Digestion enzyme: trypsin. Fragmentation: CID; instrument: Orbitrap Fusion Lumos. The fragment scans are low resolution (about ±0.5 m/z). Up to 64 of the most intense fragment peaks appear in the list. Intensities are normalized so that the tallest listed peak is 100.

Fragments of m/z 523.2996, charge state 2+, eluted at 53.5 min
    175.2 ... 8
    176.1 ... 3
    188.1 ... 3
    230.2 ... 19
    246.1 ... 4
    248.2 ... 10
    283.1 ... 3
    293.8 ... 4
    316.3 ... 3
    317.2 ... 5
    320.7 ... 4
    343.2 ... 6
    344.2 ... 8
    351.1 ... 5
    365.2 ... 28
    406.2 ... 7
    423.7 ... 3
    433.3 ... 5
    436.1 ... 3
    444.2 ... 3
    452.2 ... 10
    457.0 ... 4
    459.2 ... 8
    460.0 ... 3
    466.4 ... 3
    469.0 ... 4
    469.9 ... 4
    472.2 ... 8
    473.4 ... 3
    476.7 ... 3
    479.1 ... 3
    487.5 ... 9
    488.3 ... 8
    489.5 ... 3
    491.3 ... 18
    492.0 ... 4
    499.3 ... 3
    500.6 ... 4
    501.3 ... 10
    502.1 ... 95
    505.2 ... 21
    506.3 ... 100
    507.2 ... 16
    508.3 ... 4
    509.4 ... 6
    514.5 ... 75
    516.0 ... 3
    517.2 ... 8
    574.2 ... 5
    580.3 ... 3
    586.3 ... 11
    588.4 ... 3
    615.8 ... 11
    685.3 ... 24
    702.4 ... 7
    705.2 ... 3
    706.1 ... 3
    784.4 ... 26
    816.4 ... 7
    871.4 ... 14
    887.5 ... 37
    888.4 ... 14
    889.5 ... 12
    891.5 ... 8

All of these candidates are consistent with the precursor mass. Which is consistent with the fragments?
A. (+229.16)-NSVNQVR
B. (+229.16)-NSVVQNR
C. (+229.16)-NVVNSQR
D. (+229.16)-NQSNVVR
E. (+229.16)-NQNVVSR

E, that is, (+229.16)-NQNVVSR. b and y ions matched to peaks: 6 for A, 6 for B, 4 for C, 7 for D and 11 for E.

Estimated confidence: almost certain
Labelled peaks: y1 = 175.2; a2 = 444.2; b2 = 472.2; precursor-H2O++ = 514.5; y5 = 574.2; b3 = 586.3; b4 = 685.3; y6 = 702.4; b5 = 784.4; b6 = 871.4